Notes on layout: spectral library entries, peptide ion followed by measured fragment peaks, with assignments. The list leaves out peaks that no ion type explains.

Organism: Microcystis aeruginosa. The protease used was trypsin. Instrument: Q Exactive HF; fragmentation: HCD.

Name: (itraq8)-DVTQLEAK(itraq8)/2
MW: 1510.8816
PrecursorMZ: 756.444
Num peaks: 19
305.209 18 tag ion
329.180 3 int. VTQ
420.235 100 b1
451.314 34 y1
491.310 9 a2
519.301 26 b2
522.352 20 y2
602.340 9 b3-H2O
620.352 13 b3
651.394 7 y3
730.394 7 b4-H2O
747.431 4 parent-H2O++
748.409 32 b4
764.478 5 y4
861.494 16 b5
875.509 3 y5-NH3
990.536 18 b6
1061.574 11 b7
1092.646 5 y7
Confidence: 99%

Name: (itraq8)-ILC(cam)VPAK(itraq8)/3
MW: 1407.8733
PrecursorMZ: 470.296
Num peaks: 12
133.043 40 immonium C(cam)
305.209 39 tag ion
310.206 22 y3++
390.298 10 a1
418.293 100 b1
451.316 51 y1
503.381 5 a2
522.354 37 y2
531.378 49 b2
619.405 41 y3
663.408 11 a3
691.404 20 b3
Confidence: 95%

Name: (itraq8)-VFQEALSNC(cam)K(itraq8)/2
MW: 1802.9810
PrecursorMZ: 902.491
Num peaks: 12
305.208 46 tag ion
376.284 17 a1
404.278 100 b1
451.315 45 y1
523.352 10 a2
551.346 23 b2
611.345 37 y2
679.404 20 b3
808.447 28 b4
812.418 10 y4
879.485 26 b5
992.567 13 b6
Confidence: 99%

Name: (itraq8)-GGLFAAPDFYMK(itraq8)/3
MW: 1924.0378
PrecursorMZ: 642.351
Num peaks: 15
136.076 34 immonium Y
305.209 23 tag ion
360.155 21 int. PDF
419.252 22 b2
451.314 100 y1
504.342 16 a3
532.336 59 b3
582.355 29 y2
651.409 15 a4
679.405 55 b4
722.447 9 a5
745.417 12 y3
750.441 47 b5
821.478 31 b6
1033.556 8 b8
Confidence: 99%